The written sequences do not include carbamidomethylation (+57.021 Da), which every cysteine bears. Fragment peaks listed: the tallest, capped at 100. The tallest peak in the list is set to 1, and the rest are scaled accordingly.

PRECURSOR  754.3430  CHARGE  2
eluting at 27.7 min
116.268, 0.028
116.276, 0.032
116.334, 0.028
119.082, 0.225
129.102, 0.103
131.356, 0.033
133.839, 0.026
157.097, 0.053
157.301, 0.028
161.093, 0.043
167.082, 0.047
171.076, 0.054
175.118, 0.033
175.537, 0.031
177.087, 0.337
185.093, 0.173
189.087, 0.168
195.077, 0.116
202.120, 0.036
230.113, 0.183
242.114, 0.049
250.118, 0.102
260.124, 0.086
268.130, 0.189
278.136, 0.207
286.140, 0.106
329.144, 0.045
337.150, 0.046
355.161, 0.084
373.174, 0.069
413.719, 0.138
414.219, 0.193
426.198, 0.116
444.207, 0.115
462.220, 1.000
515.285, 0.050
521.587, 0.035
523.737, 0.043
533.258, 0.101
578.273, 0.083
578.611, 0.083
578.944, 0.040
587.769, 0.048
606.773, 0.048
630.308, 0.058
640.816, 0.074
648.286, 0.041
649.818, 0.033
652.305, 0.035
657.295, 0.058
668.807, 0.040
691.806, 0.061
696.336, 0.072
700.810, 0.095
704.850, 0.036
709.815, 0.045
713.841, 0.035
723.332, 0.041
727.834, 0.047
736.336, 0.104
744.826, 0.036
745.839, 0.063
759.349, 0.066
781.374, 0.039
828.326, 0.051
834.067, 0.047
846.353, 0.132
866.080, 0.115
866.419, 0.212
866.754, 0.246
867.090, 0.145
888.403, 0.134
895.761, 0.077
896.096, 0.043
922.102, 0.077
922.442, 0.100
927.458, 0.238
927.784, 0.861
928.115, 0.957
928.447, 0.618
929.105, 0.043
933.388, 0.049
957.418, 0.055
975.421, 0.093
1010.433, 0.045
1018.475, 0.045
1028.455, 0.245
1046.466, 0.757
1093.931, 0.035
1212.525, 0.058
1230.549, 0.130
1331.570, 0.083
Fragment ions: 177.087 [y2], 260.124 [y3-H2O], 268.130 [PST-H2O internal], 278.136 [y3], 286.140 [PST internal], 373.174 [PSTS internal], 444.207 [y5-H2O], 462.220 [y5], 515.285 [b5], 523.737 [b10++], 533.258 [y6], 606.773 [b12-H2O++], 630.308 [b6], 657.295 [b13-H2O++], 700.810 [b14-H2O++], 709.815 [b14++], 745.839 [p-NH3++], 759.349 [b7], 888.403 [b8], 957.418 [b9-H2O], 975.421 [b9], 1018.475 [a10], 1028.455 [b10-H2O], 1046.466 [b10], 1212.525 [b12-H2O], 1230.549 [b12]
Proposed peptide: LSKGEDEESAPSTSA - 99%
Elemental formula: C60H98N16O29
Calculated mass: 1506.6686 Da
Precursor mass error: +1.9 ppm
Explained intensity: 37%
Cleavages seen: 9 of 14
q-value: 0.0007
Taxon: Pristionchus pacificus
Stretches of unproven order: L1-E5, P11-S12

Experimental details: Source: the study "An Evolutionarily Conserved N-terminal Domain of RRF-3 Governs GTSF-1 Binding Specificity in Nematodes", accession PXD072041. Species in the dataset: Caenorhabditis briggsae and Pristionchus pacificus. Experimental condition: material: whole animals (gravid adults); genotype: wild type; treatment: IgG control (rabbit IgG); time: adult; extract: immunoprecipitation. Proteolytic enzyme: trypsin. Spectra from Q Exactive Plus, fragmentation method HCD.